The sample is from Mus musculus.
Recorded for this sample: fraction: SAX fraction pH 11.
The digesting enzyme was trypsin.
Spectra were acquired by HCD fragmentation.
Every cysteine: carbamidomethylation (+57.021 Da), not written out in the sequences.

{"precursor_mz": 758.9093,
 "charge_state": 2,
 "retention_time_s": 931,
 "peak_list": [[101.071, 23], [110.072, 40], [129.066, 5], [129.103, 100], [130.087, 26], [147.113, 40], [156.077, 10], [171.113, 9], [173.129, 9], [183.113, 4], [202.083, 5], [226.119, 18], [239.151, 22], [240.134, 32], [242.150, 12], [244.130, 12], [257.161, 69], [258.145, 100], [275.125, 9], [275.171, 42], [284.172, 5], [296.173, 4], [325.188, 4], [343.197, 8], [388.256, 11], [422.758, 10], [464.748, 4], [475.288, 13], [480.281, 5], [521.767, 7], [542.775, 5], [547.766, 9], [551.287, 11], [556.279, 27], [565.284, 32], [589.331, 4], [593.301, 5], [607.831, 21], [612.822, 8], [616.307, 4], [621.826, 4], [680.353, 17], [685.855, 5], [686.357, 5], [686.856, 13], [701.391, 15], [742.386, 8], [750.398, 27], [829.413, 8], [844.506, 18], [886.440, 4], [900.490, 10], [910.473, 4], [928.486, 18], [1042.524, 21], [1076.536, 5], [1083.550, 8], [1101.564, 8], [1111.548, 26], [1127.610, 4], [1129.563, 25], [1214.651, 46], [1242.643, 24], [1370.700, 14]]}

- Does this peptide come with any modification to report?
  The answer is no.

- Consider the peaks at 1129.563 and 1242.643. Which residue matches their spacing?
  The interval measures 113.080 and matches leucine or isoleucine (L/I), residue mass 113.084.

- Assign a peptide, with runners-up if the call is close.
  1. DKVNRESVNSIQK (99%)

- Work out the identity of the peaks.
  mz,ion
147.11,y1
275.17,y2
388.26,y3
475.29,y4
589.33,y5
701.39,y12++
244.13,b2
343.20,b3
742.39,b6
829.41,b7
928.49,b8
464.75,b8++
1042.52,b9
521.77,b9++
1129.56,b10
565.28,b10++
1242.64,b11
621.83,b11++
1370.70,b12
685.86,b12++
129.10,y1-H2O
130.09,y1-NH3
257.16,y2-H2O
258.15,y2-NH3
226.12,b2-H2O
325.19,b3-H2O
910.47,b8-H2O
1111.55,b10-H2O
556.28,b10-H2O++
612.82,b11-H2O++
900.49,a8
1101.56,a10
1214.65,a11
750.40,prec-NH3++
202.08,internal NS
242.15,internal IQ
101.07,imm Q
686.36,b12++ isotope

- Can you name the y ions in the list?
  y1, y2, y3, y4, y5 and y12.